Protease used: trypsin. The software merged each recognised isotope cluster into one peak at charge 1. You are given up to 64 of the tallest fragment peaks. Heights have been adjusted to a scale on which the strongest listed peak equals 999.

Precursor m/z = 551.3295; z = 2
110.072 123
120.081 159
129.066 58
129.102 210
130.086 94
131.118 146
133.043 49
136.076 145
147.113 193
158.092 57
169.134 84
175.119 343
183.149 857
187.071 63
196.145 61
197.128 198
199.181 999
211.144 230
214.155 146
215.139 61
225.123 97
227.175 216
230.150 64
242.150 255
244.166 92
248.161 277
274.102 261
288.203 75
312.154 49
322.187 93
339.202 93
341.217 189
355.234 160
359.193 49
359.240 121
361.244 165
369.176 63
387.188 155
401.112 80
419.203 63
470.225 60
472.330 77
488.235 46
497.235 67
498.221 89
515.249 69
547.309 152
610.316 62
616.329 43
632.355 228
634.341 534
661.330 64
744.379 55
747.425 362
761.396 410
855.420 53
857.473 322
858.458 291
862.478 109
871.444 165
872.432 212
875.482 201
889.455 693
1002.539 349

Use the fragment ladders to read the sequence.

The uncharged mass of the precursor at m/z 551.3295 (2+) is 1100.644 Da.

y ladder, read from the C-terminal end, beginning with water plus a proton (19.018):
y1 147.113: +128.095 = K
y2 248.161: +101.048 = T
y3 361.244: +113.083 = L/I
y? 547.309: +186.065 = maybe W, or A + D, or E + G; order not shown
y? 634.341: +87.032 = S
y? 747.425: +113.084 = L/I
y? 875.482: +128.057 = Q
Subtracting the last y ion from MH+: 226.17 = perhaps L/I + L/I

b-ion ladder, read starting at the N-terminus, from a single proton (1.007):
b2 227.175: +226.168 = perhaps L/I + L/I
b3 355.234: +128.059 = Q

Combined: <226.168>QLS<186.065>LTK. These steps give only the mass of each gap. Leu and Ile weigh the same, so both are written L.

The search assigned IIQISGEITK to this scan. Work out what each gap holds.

- II: calculated 226.168, observed 226.168
- GE: calculated 186.064, observed 186.065
Calculated mass 1100.644 Da; observed 1100.644 Da.

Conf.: 0.99
Assignments: 129.102 [y1-H2O], 130.086 [y1-NH3], 147.113 [y1], 199.181 [a2], 227.175 [b2], 230.150 [y2-H2O], 248.161 [y2], 274.102 [internal-SGE], 355.234 [b3], 361.244 [y3], 387.188 [internal-ISGE], 547.309 [y5], 616.329 [y6-H2O], 634.341 [y6], 747.425 [y7], 857.473 [y8-H2O], 858.458 [y8-NH3], 875.482 [y8]